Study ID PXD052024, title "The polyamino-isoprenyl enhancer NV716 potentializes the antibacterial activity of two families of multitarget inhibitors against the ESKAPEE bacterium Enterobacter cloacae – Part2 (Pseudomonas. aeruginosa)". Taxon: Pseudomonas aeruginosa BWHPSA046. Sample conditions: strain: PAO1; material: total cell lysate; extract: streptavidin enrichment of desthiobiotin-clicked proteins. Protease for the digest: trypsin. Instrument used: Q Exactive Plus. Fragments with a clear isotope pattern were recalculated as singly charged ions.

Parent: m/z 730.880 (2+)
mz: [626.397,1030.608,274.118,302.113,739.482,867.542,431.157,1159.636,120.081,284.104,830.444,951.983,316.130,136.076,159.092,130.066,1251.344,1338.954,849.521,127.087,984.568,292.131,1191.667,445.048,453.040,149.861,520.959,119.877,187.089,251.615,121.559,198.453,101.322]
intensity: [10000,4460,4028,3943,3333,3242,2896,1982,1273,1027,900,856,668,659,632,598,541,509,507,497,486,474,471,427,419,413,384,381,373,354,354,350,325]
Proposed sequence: DWEYQLPALLGR (very likely)
Modified residues: none | Theoretical neutral mass: 1459.7460 Da | Intensity explained: 78% | Neutral mass: 1459.745 Da
Matched peaks:
imm. Y	136.076
imm. W	159.092
a2	274.118
b2-H2O	284.104
internal YQ	292.131
b2	302.113
internal WE	316.130
b3	431.157
y6	626.397
y7	739.482
y8	867.542
y9	1030.608
y10	1159.636